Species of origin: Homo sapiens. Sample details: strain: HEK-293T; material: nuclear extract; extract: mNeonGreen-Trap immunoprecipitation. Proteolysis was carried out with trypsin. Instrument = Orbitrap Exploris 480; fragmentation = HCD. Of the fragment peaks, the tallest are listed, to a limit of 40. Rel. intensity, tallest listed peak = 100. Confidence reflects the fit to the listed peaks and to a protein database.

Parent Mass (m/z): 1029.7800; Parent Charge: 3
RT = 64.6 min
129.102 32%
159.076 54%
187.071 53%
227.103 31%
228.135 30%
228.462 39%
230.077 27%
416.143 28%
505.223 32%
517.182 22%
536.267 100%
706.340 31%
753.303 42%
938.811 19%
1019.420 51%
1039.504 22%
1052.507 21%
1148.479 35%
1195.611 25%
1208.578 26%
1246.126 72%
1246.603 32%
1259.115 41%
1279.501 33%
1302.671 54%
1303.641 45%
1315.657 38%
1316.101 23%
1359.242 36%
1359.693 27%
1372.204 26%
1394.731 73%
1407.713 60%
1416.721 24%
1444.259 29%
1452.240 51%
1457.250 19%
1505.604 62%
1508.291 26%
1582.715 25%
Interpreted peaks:
ion	m/z
y1-H2O	129.102
internal LGG	228.135
y5	505.223
b6	706.340
y14^2+	753.303
y10	1019.420
y11	1148.479
y12	1279.501
y14	1505.604
b14	1582.715
Suggested sequence: YLKGEDPFTSETVDPEMEGDDNLGGEDK
Confidence in the match: 0.60
Measured neutral mass: 3086.318 Da